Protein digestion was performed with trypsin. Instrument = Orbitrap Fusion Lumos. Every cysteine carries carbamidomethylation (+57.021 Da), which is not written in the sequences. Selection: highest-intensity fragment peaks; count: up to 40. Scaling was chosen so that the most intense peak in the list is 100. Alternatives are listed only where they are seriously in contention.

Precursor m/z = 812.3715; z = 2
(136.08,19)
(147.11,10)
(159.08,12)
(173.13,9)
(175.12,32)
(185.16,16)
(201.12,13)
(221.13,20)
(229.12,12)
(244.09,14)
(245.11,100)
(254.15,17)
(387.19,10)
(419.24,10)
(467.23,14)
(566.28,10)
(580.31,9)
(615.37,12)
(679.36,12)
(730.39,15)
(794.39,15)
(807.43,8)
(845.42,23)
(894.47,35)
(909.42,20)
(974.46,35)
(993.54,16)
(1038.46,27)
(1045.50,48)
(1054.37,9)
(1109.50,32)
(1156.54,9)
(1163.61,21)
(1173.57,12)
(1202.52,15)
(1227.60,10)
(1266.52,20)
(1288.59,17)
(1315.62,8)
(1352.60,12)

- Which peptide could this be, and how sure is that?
  1) ASLDQAEDDIM(+15.99)MLR, 95%

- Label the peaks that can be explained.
  * 175.12 = y1
* 419.24 = y3
* 566.28 = y4
* 679.36 = y5
* 794.39 = y6
* 909.42 = y7
* 1038.46 = y8
* 1109.50 = y9
* 1352.60 = y11
* 159.08 = b2
* 387.19 = b4
* 615.37 = y5-CH4SO
* 730.39 = y6-CH4SO
* 845.42 = y7-CH4SO
* 974.46 = y8-CH4SO
* 1045.50 = y9-CH4SO
* 1288.59 = y11-CH4SO
* 254.15 = b3-H2O

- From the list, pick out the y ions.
  y1, y3, y4, y5, y6, y7, y8, y9 and y11.